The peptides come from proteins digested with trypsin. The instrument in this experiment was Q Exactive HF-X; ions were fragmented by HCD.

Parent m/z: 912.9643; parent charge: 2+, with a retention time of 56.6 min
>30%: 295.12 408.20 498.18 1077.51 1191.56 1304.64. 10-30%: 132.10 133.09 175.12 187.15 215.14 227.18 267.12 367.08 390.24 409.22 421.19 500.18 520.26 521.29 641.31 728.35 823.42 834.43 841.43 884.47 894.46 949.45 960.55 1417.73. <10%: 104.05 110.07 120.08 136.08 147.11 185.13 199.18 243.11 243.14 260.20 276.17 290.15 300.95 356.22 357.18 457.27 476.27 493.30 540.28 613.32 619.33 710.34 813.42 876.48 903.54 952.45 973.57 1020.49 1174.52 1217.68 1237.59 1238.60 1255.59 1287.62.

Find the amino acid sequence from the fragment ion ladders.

In neutral form, the 2+ precursor at m/z 912.9643 has a mass of 1823.914 Da.

Stepping through the y ions from the C-terminus, beginning from water plus a proton (19.018):
y1 175.12: +156.10 = R
y2 290.15: +115.03 = D
y3 421.19: +131.04 = M
y4 520.26: +99.07 = V
y5 619.33: +99.07 = V
y7 834.43: +215.10 = perhaps N + T, or Q + S (order unknown)
y8 949.45: +115.02 = D
y9 1020.49: +71.04 = A
y10 1077.51: +57.02 = G
y11 1191.56: +114.05 = N
y12 1304.64: +113.08 = L/I
y13 1417.73: +113.09 = L/I
Going from the last y ion to the whole peptide (MH+): 407.19 = a gap, left open

b ladder, read from the N-terminal end, beginning with a proton (1.007):
b2 295.12: +294.11 = perhaps F + M(+15.99), or M + Y (order unknown)
b3 408.20: +113.08 = L/I
b4 521.29: +113.09 = L/I
b? 876.48: +355.19 = a gap, left open

Combined: (294.11 Da)LLLNGAD(215.10 Da)VVMDR. These steps give only the mass of each gap. I and L are not distinguished.

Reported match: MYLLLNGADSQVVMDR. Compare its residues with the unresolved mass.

MY weighs 294.104, for the gap of 294.11.
SQ weighs 215.091, for the gap of 215.10.
Total: 1823.891 Da calculated, 1823.914 Da from the precursor.

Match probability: 99%
Ion assignments: b(3) = 408.20 | y(11) = 1191.56 | b(2) = 295.12 | y(12) = 1304.64 | y(10) = 1077.51 | a(2) = 267.12 | b(4) = 521.29 | y(8) = 949.45 | y(7) = 834.43 | y(3) = 421.19 | y(1) = 175.12 | y(4) = 520.26 | y(13) = 1417.73 | internal YLL = 390.24 | internal LL = 227.18 | y(11)-NH3 = 1174.52 | internal LL-CO = 199.18 | y(9) = 1020.49 | y(12)-NH3 = 1287.62 | b(8) = 876.48 | immonium Y = 136.08 | y(2) = 290.15 | immonium M = 104.05 | y(5) = 619.33